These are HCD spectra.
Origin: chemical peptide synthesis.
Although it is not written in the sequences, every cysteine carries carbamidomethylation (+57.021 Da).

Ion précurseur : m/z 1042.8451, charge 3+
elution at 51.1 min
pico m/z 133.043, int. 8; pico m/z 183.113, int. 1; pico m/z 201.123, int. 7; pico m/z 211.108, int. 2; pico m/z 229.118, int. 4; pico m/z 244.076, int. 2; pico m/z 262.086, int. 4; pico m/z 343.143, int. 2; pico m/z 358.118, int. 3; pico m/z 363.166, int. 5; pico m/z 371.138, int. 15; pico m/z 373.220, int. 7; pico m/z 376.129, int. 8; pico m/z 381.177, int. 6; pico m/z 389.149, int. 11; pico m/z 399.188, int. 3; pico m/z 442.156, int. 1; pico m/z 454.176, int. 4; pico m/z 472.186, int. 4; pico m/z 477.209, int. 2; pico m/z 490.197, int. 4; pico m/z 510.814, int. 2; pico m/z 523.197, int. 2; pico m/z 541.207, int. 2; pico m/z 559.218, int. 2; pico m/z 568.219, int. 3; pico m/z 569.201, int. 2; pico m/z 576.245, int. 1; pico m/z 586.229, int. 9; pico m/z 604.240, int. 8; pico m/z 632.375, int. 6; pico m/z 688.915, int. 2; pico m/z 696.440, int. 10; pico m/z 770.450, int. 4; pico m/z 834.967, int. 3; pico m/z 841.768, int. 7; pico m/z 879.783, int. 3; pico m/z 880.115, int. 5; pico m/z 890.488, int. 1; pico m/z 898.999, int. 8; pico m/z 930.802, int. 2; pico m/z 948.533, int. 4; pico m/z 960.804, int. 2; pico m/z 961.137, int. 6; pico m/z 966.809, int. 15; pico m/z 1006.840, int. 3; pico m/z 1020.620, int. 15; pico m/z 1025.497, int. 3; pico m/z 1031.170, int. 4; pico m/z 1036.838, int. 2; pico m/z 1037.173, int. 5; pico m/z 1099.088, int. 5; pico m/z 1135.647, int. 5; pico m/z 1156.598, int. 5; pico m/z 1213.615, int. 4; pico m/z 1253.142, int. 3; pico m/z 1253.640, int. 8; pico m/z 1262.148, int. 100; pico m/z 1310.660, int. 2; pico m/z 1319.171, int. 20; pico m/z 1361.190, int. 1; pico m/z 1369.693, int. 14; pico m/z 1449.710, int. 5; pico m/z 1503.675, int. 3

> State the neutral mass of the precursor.
Applying (m/z − 1.00728) × 3 yields 3125.513 Da.

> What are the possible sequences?
EVCTNPNDDWVQEYIKDPNLPLLPTR
Confidence: 0.99

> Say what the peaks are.
* 133.043 = immonium C(cam)
* 201.123 = a2
* 211.108 = b2-H2O
* 229.118 = b2
* 244.076 = CT-H2O internal
* 262.086 = CT internal
* 358.118 = CTN-H2O internal
* 371.138 = b3-H2O
* 373.220 = y3
* 376.129 = CTN internal
* 389.149 = b3
* 442.156 = PNDD internal
* 472.186 = b4-H2O
* 490.197 = b4
* 510.814 = y9^2+
* 576.245 = a5
* 586.229 = b5-H2O
* 604.240 = b5
* 632.375 = y11^2+
* 688.915 = y12^2+
* 696.440 = y6
* 770.450 = y13^2+
* 834.967 = y14^2+
* 890.488 = y15-NH3^2+
* 898.999 = y15^2+
* 948.533 = y16^2+
* 966.809 = y24^3+
* 1020.620 = y9
* 1036.838 = precursor-H2O^3+
* 1037.173 = precursor-NH3^3+
* 1099.088 = y18^2+
* 1135.647 = y10
* 1156.598 = y19^2+
* 1213.615 = y20^2+
* 1253.142 = y21-H2O^2+
* 1253.640 = y21-NH3^2+
* 1262.148 = y21^2+
* 1310.660 = y22-NH3^2+
* 1319.171 = y22^2+
* 1361.190 = y23-NH3^2+
* 1369.693 = y23^2+
* 1449.710 = y24^2+